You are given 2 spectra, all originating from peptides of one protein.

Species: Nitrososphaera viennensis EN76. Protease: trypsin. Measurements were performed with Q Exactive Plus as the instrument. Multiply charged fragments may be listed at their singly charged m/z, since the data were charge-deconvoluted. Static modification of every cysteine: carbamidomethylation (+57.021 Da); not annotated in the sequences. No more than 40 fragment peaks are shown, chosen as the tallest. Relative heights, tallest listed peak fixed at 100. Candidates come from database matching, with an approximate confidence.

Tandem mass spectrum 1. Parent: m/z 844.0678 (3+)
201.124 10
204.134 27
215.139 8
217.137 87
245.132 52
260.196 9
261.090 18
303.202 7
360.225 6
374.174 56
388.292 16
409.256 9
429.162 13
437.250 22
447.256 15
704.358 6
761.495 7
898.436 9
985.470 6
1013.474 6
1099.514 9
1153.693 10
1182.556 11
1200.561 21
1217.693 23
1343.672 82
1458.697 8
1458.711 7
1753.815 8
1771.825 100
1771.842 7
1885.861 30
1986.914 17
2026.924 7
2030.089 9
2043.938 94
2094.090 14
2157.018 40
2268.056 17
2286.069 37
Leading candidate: LMELGTNPTDDPARWEQESGVGK
Certainty: 99%
Fragment ions: 204.134 = y2 +GK, 303.202 = y3 +V, 360.225 = y4 +G, 447.256 = y5 +S, 704.358 = y7 +QE, 1343.672 = y12, 1458.697 = y13 +D, 1771.825 = y16 +PTD, 1885.861 = y17 +N, 1986.914 = y18 +T, 2043.938 = y19 +G, 2157.018 = y20 +L, 2286.069 = y21 +E, 245.132 = b2 +LM, 374.174 = b3 +E, 1753.815 = y16-H2O, 2026.924 = y19-NH3, 1013.474 = y19-H2O(2+), 2268.056 = y21-H2O, 217.137 = a2, 261.090 = internal ME, 429.162 = internal PTDD

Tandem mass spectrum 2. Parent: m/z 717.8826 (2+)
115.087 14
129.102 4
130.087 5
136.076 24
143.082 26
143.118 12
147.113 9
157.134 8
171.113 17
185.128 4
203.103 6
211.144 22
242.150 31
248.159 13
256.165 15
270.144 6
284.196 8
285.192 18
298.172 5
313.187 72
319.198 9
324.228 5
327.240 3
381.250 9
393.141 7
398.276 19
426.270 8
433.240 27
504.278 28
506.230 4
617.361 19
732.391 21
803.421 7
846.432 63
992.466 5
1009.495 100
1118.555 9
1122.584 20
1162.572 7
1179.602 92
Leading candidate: AAIGLYNDLANATK
Certainty: 99%
Fragment ions: 147.113 = y1 +K, 248.159 = y2 +T, 319.198 = y3 +A, 433.240 = y4 +N, 504.278 = y5 +A, 617.361 = y6 +L, 732.391 = y7 +D, 846.432 = y8 +N, 1009.495 = y9 +Y, 1122.584 = y10 +L, 1179.602 = y11 +G, 143.082 = b2 +AA, 256.165 = b3 +I, 313.187 = b4 +G, 426.270 = b5 +L, 129.102 = y1-H2O, 130.087 = y1-NH3, 992.466 = y9-NH3, 1162.572 = y11-NH3, 115.087 = a2, 285.192 = a4, 398.276 = a5, 143.118 = internal IG-CO, 157.134 = internal AI-CO, 171.113 = internal IG, 185.128 = internal AI, 242.150 = internal AIG, 284.196 = internal IGL, 393.141 = internal YND, 136.076 = immonium Y

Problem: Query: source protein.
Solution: Putative ferritin, Dps family protein (dps5, A0A060HW00).

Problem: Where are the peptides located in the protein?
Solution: LMELGTNPTDDPARWEQESGVGK (70-92), AAIGLYNDLANATK (114-127).

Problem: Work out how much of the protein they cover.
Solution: 37 of 164 amino acid residues (23%).